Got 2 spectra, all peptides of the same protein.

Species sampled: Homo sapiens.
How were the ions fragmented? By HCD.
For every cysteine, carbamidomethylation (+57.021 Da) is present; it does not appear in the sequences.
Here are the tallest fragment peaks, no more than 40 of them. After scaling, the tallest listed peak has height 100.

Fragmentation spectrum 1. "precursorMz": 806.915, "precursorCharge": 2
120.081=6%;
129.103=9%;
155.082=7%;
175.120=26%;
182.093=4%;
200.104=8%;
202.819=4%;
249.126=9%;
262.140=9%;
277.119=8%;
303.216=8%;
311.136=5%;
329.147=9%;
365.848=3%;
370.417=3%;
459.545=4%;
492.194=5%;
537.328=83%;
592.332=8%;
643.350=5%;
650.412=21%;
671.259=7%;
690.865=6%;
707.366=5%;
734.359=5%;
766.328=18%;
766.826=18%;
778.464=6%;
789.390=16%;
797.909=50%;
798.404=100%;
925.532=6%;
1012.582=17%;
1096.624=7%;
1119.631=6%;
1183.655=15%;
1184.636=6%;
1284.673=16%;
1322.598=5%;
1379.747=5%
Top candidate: QAETGNSFQLPHKR
Confidence: near certain, 99%
Fragment ions: 175.120 y1 +R, 303.216 y2 +K, 537.328 y4 +PH, 650.412 y5 +L, 778.464 y6 +Q, 925.532 y7 +F, 1012.582 y8 +S, 1183.655 y10 +GN, 592.332 y10(2+), 1284.673 y11 +T, 707.366 y12(2+) +E, 200.104 b2 +QA, 329.147 b3 +E, 734.359 y13-NH3(2+), 182.093 b2-H2O, 311.136 b3-H2O, 671.259 b7-NH3, 797.909 precursor-H2O(2+), 798.404 precursor-NH3(2+), 120.081 immonium F

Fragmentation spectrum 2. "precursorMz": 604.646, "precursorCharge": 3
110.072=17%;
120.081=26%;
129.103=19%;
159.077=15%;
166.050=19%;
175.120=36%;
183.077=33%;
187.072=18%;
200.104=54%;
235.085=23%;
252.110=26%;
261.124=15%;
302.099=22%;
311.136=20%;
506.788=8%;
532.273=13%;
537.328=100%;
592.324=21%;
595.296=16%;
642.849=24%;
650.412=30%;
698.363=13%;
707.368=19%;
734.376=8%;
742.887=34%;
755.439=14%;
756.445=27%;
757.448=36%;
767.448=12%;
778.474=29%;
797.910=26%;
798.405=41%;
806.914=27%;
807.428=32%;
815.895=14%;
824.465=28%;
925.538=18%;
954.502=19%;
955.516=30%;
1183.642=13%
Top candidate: AQQAETGNSFQLPHKR
Confidence: near certain, 99%
Fragment ions: 175.120 y1 +R, 537.328 y4 +PHK, 650.412 y5 +L, 778.474 y6 +Q, 925.538 y7 +F, 506.788 y8(2+) +S, 1183.642 y10 +GN, 592.324 y10(2+), 642.849 y11(2+) +T, 707.368 y12(2+) +E, 742.887 y13(2+) +A, 806.914 y14(2+) +Q, 200.104 b2 +AQ, 698.363 y12-H2O(2+), 734.376 y13-NH3(2+), 797.910 y14-H2O(2+), 798.405 y14-NH3(2+), 183.077 b2-NH3, 311.136 b3-NH3, 159.077 int(TG), 110.072 immonium H, 120.081 immonium F

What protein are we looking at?
Insulin-like peptide INSL5 (INSL5, Q9Y5Q6).

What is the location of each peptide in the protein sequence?
AQQAETGNSFQLPHKR (56-71), QAETGNSFQLPHKR (58-71).

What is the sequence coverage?
In residues: 16 of 135, or 12%.